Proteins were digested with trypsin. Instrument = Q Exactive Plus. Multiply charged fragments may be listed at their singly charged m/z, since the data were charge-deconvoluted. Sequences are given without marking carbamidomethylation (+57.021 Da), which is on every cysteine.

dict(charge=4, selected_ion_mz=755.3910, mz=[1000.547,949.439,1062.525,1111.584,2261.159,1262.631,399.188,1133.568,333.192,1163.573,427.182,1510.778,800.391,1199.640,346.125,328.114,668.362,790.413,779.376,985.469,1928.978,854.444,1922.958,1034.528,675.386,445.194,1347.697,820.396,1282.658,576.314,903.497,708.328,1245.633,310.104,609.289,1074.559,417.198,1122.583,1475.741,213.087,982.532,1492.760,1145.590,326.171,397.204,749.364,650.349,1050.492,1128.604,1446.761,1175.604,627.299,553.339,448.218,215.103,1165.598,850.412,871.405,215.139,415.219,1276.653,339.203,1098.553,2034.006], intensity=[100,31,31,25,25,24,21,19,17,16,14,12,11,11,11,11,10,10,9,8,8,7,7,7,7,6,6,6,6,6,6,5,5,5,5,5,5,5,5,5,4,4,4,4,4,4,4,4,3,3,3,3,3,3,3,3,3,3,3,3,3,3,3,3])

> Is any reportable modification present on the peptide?
No, none.

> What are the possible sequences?
ETDVVTLPIQHDSAAELAQPLDVKDWK 0.99

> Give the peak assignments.
333.192 (y2) | 448.218 (y3) | 576.314 (y4) | 675.386 (y5) | 790.413 (y6) | 903.497 (y7) | 1000.547 (y8) | 1128.604 (y9) | 1199.640 (y10) | 1922.958 (y17) | 2261.159 (y20) | 346.125 (b3) | 445.194 (b4) | 982.532 (y8-H2O) | 1111.584 (y9-NH3) | 2034.006 (y18-NH3) | 213.087 (b2-H2O) | 328.114 (b3-H2O) | 427.182 (b4-H2O) | 627.299 (b6-H2O) | 1163.573 (b22-H2O++) | 417.198 (a4) | 215.103 (int DV) | 215.139 (int TL) | 326.171 (int PLD) | 339.203 (int PIQ) | 415.219 (int TDVV) | 668.362 (int PLDVKD)

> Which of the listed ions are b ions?
b3 and b4.

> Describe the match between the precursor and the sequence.
The theoretical m/z is 755.3909, which gives an error of +0.1 ppm.

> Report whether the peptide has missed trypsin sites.
1, after K24.